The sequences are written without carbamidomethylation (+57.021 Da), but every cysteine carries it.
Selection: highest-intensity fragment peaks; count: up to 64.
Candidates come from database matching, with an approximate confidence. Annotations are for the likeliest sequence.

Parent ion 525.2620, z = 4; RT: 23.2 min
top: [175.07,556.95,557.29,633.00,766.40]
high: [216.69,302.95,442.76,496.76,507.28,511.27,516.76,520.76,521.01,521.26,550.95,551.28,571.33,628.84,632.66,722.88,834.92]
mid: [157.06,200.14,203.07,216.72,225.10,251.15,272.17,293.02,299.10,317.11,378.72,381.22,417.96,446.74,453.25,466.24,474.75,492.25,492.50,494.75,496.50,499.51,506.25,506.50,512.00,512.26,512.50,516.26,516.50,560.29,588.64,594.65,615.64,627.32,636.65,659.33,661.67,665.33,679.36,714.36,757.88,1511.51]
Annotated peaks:
a2: 175.07
b2: 203.07
HS internal: 225.10
LH internal: 251.15
y2: 272.17
b3-H2O: 299.10
b3: 317.11
y6(2+): 378.72
y9(3+): 381.22
y7(2+): 442.76
y16(4+): 474.75
y17(4+): 496.50
y8(2+): 507.28
y13(3+): 511.27
precursor-H2O(4+): 520.76
precursor-NH3(4+): 521.01
precursor-NH3(4+) isotope: 521.26
y14(3+): 556.95
y14(3+) isotope: 557.29
y9(2+): 571.33
y15(3+): 594.65
y10(2+): 628.84
y16(3+): 632.66
y16(3+) isotope: 633.00
y17(3+): 661.67
y11(2+): 679.36
y12-NH3(2+): 714.36
y12(2+): 722.88
y13-NH3(2+): 757.88
y13(2+): 766.40
y14(2+): 834.92
Sequences that fit:
1) DSNLHSSTDKEQAERKPR	99%
Elemental formula: C84H140N30O33
Error: -0.5 ppm
Intensity explained: 64%
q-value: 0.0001
Precursor neutral mass: 2097.019 Da
Order not fixed by the main ion series: A13-K16, P17-R18

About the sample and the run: Taxon: Homo sapiens. The sample: strain: HEK293; material: cells; extract: FLAG immunoprecipitation. Digestion of the proteins employed trypsin. Fragmentation: HCD; instrument: Q Exactive HF.